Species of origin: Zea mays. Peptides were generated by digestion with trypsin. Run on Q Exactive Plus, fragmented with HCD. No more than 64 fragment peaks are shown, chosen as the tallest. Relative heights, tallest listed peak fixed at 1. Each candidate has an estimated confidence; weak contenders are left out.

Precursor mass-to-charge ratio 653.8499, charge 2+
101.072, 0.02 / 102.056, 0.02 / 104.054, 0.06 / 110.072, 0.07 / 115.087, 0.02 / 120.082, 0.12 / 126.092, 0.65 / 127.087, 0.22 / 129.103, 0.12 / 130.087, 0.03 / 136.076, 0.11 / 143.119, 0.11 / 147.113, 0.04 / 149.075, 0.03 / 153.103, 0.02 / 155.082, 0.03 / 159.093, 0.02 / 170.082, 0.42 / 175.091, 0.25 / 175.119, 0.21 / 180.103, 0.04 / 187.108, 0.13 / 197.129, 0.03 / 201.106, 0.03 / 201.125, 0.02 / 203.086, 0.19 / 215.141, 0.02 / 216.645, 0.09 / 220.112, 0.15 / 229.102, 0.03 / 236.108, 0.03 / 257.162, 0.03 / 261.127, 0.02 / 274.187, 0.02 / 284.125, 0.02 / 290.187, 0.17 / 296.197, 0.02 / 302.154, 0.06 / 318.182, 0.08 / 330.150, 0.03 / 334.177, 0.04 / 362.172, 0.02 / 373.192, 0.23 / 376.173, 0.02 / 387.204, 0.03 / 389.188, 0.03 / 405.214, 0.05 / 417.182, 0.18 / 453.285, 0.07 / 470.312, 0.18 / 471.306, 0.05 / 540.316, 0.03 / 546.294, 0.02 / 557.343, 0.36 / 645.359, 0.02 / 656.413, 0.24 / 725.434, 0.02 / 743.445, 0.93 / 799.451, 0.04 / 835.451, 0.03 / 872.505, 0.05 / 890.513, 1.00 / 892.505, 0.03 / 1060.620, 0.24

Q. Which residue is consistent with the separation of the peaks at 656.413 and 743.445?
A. The gap equals 87.032 and corresponds to serine (S), which has a residue mass of 87.032.

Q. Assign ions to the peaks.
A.
mz,ion
104.054,imm(M)
120.082,imm(F)
175.091,a(2)
175.119,y(1)
187.108,int SV
197.129,int PV
203.086,b(2)
257.162,y(2)-NH3
274.187,y(2)
296.197,int PVV
334.177,int FSV
362.172,int K(mal)F
389.188,a(3)
417.182,b(3)
453.285,y(4)-NH3
470.312,y(4)
540.316,y(5)-NH3
557.343,y(5)
656.413,y(6)
725.434,y(7)-H2O
743.445,y(7)
872.505,y(8)-H2O
890.513,y(8)

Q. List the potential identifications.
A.
1. AMK(mal)FSVSPVVR - 99%

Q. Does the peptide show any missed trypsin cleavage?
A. None present.

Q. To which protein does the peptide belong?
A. Elongation factor 2 (LOS1_2, A0A8J8Y1U0), residues 480 to 490 (other genes whose proteins hold it: 4).

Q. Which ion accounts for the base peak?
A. The signal at m/z 890.513 corresponds to y(8), namely the last 8 residues (FSVSPVVR), charge 1+.

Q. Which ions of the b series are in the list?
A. b2 and b3.